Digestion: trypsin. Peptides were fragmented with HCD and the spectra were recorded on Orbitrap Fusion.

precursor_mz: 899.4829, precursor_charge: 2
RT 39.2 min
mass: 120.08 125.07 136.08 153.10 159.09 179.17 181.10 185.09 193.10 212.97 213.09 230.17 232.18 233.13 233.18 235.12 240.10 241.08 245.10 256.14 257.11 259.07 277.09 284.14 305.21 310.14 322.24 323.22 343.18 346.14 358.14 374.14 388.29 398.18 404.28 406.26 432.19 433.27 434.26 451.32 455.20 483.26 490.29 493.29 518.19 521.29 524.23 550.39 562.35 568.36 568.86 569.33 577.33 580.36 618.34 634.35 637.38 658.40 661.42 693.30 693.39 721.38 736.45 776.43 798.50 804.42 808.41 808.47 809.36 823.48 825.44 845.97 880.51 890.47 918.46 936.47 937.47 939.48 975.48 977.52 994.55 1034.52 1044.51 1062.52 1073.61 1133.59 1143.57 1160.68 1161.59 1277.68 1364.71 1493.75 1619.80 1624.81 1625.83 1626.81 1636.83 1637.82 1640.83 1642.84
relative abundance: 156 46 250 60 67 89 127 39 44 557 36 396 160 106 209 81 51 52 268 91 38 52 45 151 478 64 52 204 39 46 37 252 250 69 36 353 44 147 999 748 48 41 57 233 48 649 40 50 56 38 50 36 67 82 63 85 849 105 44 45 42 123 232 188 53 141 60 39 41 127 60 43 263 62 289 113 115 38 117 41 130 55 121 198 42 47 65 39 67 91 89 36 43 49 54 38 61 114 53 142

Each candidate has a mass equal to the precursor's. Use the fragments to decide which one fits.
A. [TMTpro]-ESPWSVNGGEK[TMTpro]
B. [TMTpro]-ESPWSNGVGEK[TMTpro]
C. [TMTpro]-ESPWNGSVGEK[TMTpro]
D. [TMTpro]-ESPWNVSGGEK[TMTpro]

Which one? C, [TMTpro]-ESPWNGSVGEK[TMTpro]. Matching the b and y ions to the spectrum gives 11 for A, 13 for B, 17 for C and 13 for D.

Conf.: secure, 99%
Peak annotations: 159.09 imm. W, 185.09 int(SP), 256.14 int(PW-CO), 284.14 int(PW), 305.21 tag ion, 398.18 int(PWN), 406.26 a1, 434.26 b1, 451.32 y1, 455.20 int(PWNG), 493.29 a2, 521.29 b2, 562.35 y2-H2O, 580.36 y2, 618.34 b3, 637.38 y3, 736.45 y4, 776.43 a4, 804.42 b4, 823.48 y5, 880.51 y6, 890.47 precursor-H2O++, 918.46 b5, 975.48 b6, 977.52 y7-NH3, 994.55 y7, 1034.52 a7, 1044.51 b7-H2O, 1062.52 b7, 1133.59 a8, 1143.57 b8-H2O, 1161.59 b8, 1277.68 y9, 1364.71 y10